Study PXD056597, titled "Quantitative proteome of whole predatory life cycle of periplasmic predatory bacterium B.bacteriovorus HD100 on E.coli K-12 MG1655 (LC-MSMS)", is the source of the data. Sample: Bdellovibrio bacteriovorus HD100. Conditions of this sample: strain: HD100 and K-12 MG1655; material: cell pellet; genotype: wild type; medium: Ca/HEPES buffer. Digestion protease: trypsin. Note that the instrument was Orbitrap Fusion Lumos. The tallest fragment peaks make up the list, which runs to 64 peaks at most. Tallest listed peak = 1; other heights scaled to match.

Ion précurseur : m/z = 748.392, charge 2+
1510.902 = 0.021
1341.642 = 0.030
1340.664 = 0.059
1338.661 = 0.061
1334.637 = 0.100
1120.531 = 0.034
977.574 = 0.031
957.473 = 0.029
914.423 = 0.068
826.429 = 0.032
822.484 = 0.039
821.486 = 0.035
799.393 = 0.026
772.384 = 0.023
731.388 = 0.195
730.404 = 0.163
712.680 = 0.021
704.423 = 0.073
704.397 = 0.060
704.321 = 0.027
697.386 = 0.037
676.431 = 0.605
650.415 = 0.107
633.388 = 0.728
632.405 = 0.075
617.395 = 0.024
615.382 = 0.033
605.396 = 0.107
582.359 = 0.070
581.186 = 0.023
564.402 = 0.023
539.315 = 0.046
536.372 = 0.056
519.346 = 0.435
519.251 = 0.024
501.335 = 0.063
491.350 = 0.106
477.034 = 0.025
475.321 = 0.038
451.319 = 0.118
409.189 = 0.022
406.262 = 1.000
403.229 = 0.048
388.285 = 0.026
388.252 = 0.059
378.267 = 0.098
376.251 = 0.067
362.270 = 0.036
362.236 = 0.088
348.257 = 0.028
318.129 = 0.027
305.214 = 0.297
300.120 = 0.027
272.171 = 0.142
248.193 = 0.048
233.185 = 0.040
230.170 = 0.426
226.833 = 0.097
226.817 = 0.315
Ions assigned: 451.319 y1, 582.359 y2, 697.386 y3, 826.429 y4, 957.473 y5, 1120.531 y6, 376.251 b1, 539.315 b2, 799.393 b4, 914.423 b5, 348.257 a1, 305.214 cleaved tag
Likeliest peptide: [+304.2071]-AYMEDMK[+304.2071] (high)
Formula: C53[13C]14H108N10[15N]4O19S2
Explained intensity: 13%
Cleavages seen: 6 of 6
Species: Bdellovibrio bacteriovorus